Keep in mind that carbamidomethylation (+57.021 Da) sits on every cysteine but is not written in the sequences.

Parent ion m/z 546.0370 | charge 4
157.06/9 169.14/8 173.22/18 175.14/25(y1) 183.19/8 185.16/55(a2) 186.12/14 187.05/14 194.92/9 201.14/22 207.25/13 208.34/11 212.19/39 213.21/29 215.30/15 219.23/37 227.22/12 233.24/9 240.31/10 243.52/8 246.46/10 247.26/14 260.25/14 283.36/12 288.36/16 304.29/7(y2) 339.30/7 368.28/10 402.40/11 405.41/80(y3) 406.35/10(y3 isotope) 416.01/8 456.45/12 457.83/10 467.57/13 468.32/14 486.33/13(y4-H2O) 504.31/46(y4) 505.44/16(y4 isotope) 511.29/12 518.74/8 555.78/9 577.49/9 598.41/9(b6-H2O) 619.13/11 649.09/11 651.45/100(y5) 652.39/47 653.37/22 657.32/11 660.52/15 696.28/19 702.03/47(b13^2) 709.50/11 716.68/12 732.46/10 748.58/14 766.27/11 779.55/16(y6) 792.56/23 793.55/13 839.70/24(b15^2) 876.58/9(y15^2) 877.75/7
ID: IVGCSVHKGFAFVQFVTER
Est. probability: 99%
PTMs: only the fixed ones; Mass error: -0.5 ppm; Intensity explained: 39%; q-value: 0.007; Protein: Heteroous nuclear ribonucleoprotein C (HNRNPC, A0A8V0X7I3); Residues: 43-61; Organism: Gallus gallus; Order taken from the database: I1-C4, S5-V13

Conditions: The sample under study is from Gallus gallus. Protease used: trypsin. The instrument used was LTQ Orbitrap Velos. Fragments were measured at unit resolution, so match them within 0.5 m/z.